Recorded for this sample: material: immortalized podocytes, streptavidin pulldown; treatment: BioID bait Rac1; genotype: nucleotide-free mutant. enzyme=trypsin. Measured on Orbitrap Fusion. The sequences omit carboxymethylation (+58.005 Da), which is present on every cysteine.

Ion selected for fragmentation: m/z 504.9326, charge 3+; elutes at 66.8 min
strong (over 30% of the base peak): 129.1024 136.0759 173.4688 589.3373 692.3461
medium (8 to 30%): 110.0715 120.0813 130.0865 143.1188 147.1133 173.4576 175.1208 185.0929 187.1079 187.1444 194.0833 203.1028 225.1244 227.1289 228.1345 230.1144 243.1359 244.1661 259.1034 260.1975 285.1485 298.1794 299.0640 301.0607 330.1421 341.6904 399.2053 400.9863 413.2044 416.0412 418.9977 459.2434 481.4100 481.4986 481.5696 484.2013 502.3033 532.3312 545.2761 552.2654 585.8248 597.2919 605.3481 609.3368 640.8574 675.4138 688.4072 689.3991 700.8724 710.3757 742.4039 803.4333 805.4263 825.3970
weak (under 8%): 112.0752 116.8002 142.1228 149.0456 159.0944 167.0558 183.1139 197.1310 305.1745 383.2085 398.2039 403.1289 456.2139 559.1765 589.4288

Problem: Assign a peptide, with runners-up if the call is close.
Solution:
  GKHCILDVSGNAIK 99%

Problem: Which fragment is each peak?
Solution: 110.07 is immonium H, 129.10 is y(1)-18, 130.09 is y(1)-17, 147.11 is y(1), 260.20 is y(2), 305.17 is b(3)-18, 330.14 is SGNA internal, 413.20 is b(7)^2+, 484.20 is b(4), 502.30 is y(5), 589.34 is y(6), 597.29 is b(5), 688.41 is y(7), 710.38 is b(6), 803.43 is y(8), 825.40 is b(7)

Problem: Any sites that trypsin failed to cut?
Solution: After K2; 1 in total.